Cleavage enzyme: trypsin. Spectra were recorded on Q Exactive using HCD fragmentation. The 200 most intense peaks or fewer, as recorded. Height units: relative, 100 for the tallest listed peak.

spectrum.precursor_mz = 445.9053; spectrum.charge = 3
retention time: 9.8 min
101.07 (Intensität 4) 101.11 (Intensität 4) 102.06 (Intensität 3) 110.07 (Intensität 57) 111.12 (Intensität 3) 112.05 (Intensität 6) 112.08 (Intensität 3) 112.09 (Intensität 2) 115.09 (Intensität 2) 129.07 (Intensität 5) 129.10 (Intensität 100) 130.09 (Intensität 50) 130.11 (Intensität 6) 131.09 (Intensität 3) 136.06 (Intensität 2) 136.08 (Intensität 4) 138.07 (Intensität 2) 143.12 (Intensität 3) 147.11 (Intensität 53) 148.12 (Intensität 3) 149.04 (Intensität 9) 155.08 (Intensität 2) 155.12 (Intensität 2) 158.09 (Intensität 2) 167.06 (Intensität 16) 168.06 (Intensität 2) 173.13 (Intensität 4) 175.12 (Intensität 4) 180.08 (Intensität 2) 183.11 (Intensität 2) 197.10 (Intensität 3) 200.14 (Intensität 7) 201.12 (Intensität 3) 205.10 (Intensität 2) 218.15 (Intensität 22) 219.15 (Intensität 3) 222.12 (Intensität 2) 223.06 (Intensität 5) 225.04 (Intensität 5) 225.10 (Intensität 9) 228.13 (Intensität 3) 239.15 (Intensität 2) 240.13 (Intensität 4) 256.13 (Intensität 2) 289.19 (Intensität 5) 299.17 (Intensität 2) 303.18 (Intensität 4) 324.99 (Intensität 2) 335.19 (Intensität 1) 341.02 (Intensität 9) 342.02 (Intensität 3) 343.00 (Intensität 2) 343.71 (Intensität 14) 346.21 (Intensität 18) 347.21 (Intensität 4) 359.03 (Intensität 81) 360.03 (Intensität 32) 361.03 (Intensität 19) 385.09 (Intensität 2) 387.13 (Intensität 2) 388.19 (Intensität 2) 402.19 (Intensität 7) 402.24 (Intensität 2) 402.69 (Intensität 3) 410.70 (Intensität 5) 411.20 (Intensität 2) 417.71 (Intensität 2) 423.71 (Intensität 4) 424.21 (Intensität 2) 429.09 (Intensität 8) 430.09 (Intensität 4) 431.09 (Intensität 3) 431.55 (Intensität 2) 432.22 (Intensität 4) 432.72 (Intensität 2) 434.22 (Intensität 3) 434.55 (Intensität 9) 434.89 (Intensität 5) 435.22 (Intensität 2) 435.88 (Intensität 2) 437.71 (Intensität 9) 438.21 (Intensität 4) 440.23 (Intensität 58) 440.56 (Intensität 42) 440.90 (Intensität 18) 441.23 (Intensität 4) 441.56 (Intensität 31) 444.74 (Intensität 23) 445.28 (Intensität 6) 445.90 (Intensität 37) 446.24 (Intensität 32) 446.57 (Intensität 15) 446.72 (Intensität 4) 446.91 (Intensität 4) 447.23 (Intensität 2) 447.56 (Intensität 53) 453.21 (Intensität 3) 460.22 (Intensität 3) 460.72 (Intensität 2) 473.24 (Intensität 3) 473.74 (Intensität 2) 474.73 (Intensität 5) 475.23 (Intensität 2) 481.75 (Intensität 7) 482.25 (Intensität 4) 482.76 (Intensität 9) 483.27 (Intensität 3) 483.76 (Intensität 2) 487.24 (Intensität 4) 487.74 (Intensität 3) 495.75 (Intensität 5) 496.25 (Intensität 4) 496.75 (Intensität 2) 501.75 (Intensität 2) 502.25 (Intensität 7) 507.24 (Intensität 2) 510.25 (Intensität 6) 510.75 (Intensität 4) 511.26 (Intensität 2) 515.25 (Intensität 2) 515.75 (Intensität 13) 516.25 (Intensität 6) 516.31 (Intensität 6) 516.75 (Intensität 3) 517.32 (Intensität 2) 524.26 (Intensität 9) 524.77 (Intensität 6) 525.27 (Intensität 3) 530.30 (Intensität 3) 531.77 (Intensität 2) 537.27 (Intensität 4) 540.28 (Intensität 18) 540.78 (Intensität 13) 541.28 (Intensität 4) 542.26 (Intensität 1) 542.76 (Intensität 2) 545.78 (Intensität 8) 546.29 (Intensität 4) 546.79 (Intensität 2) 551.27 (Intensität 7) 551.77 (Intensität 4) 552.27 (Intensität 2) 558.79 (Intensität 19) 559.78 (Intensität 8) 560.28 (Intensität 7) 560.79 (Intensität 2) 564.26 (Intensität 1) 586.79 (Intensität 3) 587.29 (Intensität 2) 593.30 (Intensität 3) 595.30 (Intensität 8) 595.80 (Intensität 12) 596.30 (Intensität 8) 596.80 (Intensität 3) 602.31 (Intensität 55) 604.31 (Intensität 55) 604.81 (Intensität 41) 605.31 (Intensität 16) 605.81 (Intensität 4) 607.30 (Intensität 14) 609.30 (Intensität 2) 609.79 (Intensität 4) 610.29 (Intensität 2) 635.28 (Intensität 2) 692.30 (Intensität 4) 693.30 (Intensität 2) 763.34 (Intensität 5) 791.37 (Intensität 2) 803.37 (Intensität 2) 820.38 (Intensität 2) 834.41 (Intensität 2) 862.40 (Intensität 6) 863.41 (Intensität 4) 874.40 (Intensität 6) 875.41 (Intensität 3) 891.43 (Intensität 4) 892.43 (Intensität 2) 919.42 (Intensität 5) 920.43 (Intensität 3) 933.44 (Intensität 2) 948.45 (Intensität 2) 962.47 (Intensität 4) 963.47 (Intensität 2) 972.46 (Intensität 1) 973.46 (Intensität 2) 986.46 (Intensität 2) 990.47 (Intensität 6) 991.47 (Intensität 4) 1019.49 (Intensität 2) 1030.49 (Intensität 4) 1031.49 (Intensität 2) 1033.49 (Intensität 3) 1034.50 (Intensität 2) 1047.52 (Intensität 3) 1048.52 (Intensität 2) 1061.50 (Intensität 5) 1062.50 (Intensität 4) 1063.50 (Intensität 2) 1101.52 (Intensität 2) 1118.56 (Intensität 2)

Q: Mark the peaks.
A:
* 147.11 = y1 +K
* 218.15 = y2 +A
* 289.19 = y3 +A
* 346.21 = y4 +G
* 516.31 = y6 +AV
* 482.76 = y9 2+ +RYE
* 540.28 = y10 2+ +D
* 604.31 = y11 2+ +Q
* 410.70 = b6 2+
* 891.43 = b7 +A
* 495.75 = b8 2+ +V
* 1047.52 = b9 +G
* 524.26 = b9 2+
* 1118.56 = b10 +A
* 559.78 = b10 2+
* 595.30 = b11 2+ +A
* 129.10 = y1-H2O
* 130.09 = y1-NH3
* 200.14 = y2-H2O
* 201.12 = y2-NH3
* 595.80 = y11-NH3 2+
* 239.15 = b2-H2O
* 240.13 = b2-NH3
* 511.26 = b4-NH3
* 256.13 = b4-NH3 2+
* 803.37 = b6-NH3
* 402.19 = b6-NH3 2+
* 874.40 = b7-NH3
* 437.71 = b7-NH3 2+
* 487.24 = b8-NH3 2+
* 1030.49 = b9-NH3
* 515.25 = b9-H2O 2+
* 515.75 = b9-NH3 2+
* 551.27 = b10-NH3 2+
* 586.79 = b11-NH3 2+
* 101.11 = a1
* 440.23 = precursor-NH3 3+
* 445.90 = precursor 3+
* 228.13 = int AVG
* 299.17 = int AVGA
* 101.07 = imm. Q
* 102.06 = imm. E
* 112.09 = imm. R-NH3
* 136.08 = imm. Y
* 130.11 = y1-H2O isotope
* 131.09 = y1-NH3 isotope
* 148.12 = y1 isotope
* 219.15 = y2 isotope
* 347.21 = y4 isotope
* 402.69 = b6-NH3 2+ isotope
* 411.20 = b6 2+ isotope
* 438.21 = b7-NH3 2+ isotope
* 440.56 = precursor-NH3 3+ isotope
* 440.90 = precursor-NH3 3+ 2nd isotope
* 441.23 = precursor-NH3 3+ 3rd isotope
* 446.24 = precursor 3+ isotope
* 446.57 = precursor 3+ 2nd isotope
* 446.91 = precursor 3+ 3rd isotope
* 483.27 = y9 2+ isotope
* 483.76 = y9 2+ 2nd isotope
* 487.74 = b8-NH3 2+ isotope
* 496.25 = b8 2+ isotope
* 496.75 = b8 2+ 2nd isotope
* 516.25 = b9-NH3 2+ isotope
* 516.75 = b9-NH3 2+ 2nd isotope
* 517.32 = y6 isotope
* 524.77 = b9 2+ isotope
* 525.27 = b9 2+ 2nd isotope
* 540.78 = y10 2+ isotope
* 541.28 = y10 2+ 2nd isotope
* 551.77 = b10-NH3 2+ isotope
* 552.27 = b10-NH3 2+ 2nd isotope
* 560.28 = b10 2+ isotope
* 560.79 = b10 2+ 2nd isotope
* 587.29 = b11-NH3 2+ isotope
* 596.30 = y11-NH3 2+ isotope
* 596.80 = y11-NH3 2+ 2nd isotope
* 604.81 = y11 2+ isotope
* 605.31 = y11 2+ 2nd isotope
* 605.81 = y11 2+ 3rd isotope
* 875.41 = b7-NH3 isotope
* 892.43 = b7 isotope
* 1031.49 = b9-NH3 isotope
* 1048.52 = b9 isotope

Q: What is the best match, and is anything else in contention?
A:
* KQDRYEAVGAAK (99%)

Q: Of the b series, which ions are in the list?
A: b6, b7, b8, b9, b10 and b11.

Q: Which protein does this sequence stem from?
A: Polyribonucleotide nucleotidyltransferase (pnp, B8GWZ0), residues 262 to 273.

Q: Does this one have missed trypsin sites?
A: 2, after K1 and R4.